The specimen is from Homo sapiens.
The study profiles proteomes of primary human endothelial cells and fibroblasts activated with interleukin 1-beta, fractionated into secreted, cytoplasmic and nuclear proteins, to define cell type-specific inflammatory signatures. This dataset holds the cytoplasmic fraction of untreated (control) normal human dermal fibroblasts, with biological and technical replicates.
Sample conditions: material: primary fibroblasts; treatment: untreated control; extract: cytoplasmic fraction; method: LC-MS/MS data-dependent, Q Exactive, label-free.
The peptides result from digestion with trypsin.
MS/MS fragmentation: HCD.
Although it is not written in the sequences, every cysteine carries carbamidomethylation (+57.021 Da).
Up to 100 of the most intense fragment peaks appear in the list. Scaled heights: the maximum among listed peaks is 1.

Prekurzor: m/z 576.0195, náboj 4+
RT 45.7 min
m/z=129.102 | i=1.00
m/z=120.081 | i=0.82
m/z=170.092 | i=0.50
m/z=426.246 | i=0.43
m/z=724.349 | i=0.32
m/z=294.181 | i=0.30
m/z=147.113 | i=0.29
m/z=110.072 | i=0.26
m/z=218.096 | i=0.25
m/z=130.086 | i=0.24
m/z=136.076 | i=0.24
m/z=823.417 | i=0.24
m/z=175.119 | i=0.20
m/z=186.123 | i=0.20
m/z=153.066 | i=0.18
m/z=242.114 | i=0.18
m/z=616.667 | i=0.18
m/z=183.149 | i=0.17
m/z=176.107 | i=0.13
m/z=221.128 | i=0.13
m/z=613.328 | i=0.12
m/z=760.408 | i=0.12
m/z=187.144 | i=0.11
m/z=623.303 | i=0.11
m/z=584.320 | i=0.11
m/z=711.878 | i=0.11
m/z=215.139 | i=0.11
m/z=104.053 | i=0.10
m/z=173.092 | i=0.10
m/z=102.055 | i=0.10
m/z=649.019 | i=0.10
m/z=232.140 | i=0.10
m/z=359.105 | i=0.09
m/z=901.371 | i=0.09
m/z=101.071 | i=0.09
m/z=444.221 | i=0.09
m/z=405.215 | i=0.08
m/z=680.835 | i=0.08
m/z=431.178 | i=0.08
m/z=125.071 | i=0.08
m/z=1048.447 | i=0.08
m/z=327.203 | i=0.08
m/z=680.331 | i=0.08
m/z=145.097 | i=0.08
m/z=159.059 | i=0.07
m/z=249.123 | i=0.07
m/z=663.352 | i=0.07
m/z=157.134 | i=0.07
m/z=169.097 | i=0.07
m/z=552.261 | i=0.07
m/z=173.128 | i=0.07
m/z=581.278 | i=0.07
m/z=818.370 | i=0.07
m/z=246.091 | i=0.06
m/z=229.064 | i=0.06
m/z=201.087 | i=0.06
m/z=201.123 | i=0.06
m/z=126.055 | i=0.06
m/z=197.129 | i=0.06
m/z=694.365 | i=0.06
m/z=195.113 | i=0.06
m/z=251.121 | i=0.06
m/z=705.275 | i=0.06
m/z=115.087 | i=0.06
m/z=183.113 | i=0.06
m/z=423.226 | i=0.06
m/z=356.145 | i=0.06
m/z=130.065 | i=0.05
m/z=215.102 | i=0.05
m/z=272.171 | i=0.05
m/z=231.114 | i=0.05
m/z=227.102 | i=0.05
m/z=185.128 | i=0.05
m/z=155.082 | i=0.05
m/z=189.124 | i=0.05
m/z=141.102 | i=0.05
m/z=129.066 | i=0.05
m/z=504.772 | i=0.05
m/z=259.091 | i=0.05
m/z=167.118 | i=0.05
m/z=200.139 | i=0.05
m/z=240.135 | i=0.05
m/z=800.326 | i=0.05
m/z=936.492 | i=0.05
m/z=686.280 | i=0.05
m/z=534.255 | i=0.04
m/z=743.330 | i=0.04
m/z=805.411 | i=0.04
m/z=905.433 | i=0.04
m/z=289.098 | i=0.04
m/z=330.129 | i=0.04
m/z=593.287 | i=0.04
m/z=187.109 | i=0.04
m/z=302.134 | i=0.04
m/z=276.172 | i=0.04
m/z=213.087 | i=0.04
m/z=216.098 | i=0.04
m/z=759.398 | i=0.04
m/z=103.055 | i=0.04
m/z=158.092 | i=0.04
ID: NMFTNQDRNGDGKVTAEEFK (probable)
Chemical formula: C96H149N29O35S | Backbone bonds with an ion: 9 of 19 | Measured neutral mass: 2300.049 Da | Order not fixed by the main ion series: N1-M2, F3-D11, G12-K13
Fragment assignments:
* 101.071 = imm(Q)
* 102.055 = imm(E)
* 104.053 = imm(M)
* 120.081 = imm(F)
* 129.102 = y1-H2O
* 130.086 = y1-NH3
* 147.113 = y1
* 218.096 = a2
* 229.064 = b2-NH3
* 246.091 = b2
* 276.172 = y2-H2O
* 294.181 = y2
* 302.134 = int(TAE)
* 330.129 = int(AEE)
* 405.215 = y3-H2O
* 423.226 = y3
* 431.178 = int(TAEE)
* 504.772 = y9^2
* 534.255 = y4-H2O
* 552.261 = y4
* 623.303 = y5
* 724.349 = y6
* 805.411 = y7-H2O
* 823.417 = y7